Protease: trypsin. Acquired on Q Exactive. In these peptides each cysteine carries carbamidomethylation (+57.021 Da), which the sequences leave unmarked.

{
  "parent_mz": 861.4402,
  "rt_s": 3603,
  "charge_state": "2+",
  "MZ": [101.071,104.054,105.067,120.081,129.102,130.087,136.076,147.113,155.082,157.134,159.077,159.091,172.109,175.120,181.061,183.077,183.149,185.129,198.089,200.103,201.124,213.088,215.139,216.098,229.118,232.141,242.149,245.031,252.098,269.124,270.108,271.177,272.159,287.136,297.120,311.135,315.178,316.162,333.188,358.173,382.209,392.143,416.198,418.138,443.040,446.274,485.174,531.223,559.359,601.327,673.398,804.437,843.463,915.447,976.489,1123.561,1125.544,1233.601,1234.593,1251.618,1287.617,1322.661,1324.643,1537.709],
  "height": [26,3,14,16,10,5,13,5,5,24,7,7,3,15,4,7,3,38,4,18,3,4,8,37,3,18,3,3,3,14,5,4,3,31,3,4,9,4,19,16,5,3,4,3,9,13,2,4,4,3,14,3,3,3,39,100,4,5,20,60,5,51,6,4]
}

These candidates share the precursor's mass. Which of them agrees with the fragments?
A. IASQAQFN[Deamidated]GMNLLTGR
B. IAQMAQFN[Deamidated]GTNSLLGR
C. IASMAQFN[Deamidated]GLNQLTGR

Pick A, IASQAQFN[Deamidated]GMNLLTGR.

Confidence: 98%
Fragment ions: Imm-Q at 101.071, Imm-M at 104.054, Imm-F at 120.081, a2 at 157.134, int. AS at 159.077, int. QA-CO at 172.109, y1 at 175.120, b2 at 185.129, int. SQ-H2O at 198.089, int. QA at 200.103, int. LT at 215.139, int. SQ at 216.098, y2 at 232.141, int. ASQ-H2O at 269.124, b3 at 272.159, int. ASQ at 287.136, y3-H2O at 315.178, y3-NH3 at 316.162, y3 at 333.188, int. ASQA at 358.173, b4-H2O at 382.209, int. GMNL at 416.198, int. N[Deamidated]GMN at 418.138, y4 at 446.274, y5 at 559.359, y6 at 673.398, y7 at 804.437, y8-H2O at 843.463, y9 at 976.489, y10 at 1123.561, y11-H2O at 1233.601, y11-NH3 at 1234.593, y11 at 1251.618, y12 at 1322.661